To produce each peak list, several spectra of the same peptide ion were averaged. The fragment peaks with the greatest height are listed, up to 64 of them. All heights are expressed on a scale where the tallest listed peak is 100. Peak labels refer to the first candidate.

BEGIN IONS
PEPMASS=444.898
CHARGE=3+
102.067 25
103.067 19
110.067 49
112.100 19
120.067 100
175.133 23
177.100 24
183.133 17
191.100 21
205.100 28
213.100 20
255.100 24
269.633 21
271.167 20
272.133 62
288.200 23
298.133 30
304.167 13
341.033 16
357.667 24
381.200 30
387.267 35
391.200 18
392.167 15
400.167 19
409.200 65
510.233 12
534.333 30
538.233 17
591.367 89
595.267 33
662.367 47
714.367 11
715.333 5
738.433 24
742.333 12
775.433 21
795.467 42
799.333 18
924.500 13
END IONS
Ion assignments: [(288.20, "y2+ +LR"), (387.27, "y3+ +V"), (534.33, "y4+ +F"), (591.37, "y5+ +G"), (738.43, "y6+ +F"), (795.47, "y7+ +G"), (924.50, "y8+ +E"), (272.13, "b2+ +RD"), (409.20, "b3+ +H"), (205.10, "b3++"), (538.23, "b4+ +E"), (595.27, "b5+ +G"), (298.13, "b5++"), (742.33, "b6+ +F"), (799.33, "b7+ +G"), (400.17, "b7++"), (271.17, "y2-NH3+"), (255.10, "b2-NH3+"), (392.17, "b3-NH3+"), (381.20, "a3+"), (304.17, "internal-GFV")]
Leading candidate: RDHEGFGFVLR
Reliability: 99%
Other contenders: none close
Monoisotopic mass: 1331.6735 Da; Backbone bonds with an ion: 8 of 10; Protein's organism: Rattus norvegicus

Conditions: Species: Rattus norvegicus. The peptide ions were fragmented by CID.